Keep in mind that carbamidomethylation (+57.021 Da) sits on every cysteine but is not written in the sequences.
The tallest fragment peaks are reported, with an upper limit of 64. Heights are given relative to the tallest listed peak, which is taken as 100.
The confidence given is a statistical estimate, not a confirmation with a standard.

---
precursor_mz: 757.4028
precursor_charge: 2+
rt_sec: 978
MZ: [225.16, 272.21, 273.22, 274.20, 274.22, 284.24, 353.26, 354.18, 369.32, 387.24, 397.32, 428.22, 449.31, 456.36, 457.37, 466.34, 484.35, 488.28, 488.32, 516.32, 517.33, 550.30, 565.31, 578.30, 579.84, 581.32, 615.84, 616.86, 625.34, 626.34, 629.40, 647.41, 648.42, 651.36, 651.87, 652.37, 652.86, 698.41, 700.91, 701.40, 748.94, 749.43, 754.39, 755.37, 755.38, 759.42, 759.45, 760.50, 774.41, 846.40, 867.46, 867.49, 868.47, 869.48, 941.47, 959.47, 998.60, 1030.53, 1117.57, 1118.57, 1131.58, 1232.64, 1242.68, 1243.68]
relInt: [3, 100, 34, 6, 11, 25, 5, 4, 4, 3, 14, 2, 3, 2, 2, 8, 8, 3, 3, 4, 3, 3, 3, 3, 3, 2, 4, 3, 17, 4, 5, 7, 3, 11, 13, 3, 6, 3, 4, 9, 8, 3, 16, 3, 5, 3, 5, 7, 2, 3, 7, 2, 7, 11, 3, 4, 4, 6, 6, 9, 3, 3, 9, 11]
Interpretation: IVALSYIEHTDPR 0.99
Matched intensity: 56%
Source protein: Serine/threonine-protein kinase TOR1 (TOR1, P35169)
Position in protein: 587-599
Protein's organism: Saccharomyces cerevisiae
Measured neutral mass: 1512.791 Da
Ions assigned:
272.21  y2
387.24  y3
488.32  y4
625.34  y5
754.39  y6
867.46  y7
1030.53  y8
1117.57  y9
615.84  y10++
651.36  y11++
700.91  y12++
284.24  b3
397.32  b4
484.35  b5
647.41  b6
760.50  b7
1242.68  b11
466.34  b5-H2O
629.40  b6-H2O
456.36  a5
998.60  a9
626.34  y5 13C
648.42  b6 13C
755.37  y6 13C

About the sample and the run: The sample comes from Saccharomyces cerevisiae. Sample details: strain: BY4741; material: isolated vacuoles; genotype: vps35 deletion; time: stationary phase. Enzymatic digestion was performed using trypsin. MS2 resolution: low (0.5 m/z tolerance).